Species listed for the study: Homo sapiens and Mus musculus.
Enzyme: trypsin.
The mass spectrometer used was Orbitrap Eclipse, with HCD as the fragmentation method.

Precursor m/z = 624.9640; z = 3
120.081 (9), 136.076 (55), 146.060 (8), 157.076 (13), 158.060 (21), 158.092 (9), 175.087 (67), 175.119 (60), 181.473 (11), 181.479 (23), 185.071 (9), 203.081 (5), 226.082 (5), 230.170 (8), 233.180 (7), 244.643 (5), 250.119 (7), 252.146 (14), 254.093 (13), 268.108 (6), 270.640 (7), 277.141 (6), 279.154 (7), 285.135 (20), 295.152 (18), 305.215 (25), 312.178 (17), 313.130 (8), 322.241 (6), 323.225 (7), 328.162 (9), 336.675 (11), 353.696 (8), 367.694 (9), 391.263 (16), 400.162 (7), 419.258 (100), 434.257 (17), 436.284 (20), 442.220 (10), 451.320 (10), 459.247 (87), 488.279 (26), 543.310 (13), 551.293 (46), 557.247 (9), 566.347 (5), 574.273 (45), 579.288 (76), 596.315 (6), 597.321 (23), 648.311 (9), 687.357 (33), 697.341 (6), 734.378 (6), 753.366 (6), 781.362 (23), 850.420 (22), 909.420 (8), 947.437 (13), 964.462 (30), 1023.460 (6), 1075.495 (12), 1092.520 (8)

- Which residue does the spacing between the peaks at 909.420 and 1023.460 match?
  That is a gap of 114.040, so it matches asparagine (N) (residue mass 114.043).

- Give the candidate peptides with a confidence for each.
  (+304.21)-NC(+57.02)W(+15.99)QNYLDFHR - fairly high

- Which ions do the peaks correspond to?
  Imm-F (120.081), Imm-Y (136.076), y1-NH3+ (158.092), y1+ (175.119), internal FH (285.135), y2-NH3+ (295.152), cleaved tag (305.215), y2+ (312.178), a1+ (391.263), internal DFH (400.162), b1+ (419.258), y3-NH3+ (442.220), y3+ (459.247), a2+ (551.293), y4-NH3+ (557.247), y4+ (574.273), b2+ (579.288), y5+ (687.357), a3+ (753.366), b3+ (781.362), y6+ (850.420), b4+ (909.420), y7-NH3+ (947.437), y7+ (964.462), b5+ (1023.460), y8-NH3+ (1075.495), y8+ (1092.520)

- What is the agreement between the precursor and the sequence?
  Calculated m/z 624.9639 implies an error of +0.2 ppm.

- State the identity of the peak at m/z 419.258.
  You are looking at b1+ at m/z 419.258, which corresponds to the first residue (N), charge 1+.

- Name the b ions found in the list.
  b1, b2, b3, b4 and b5.

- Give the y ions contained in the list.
  y1, y2, y3, y4, y5, y6, y7 and y8.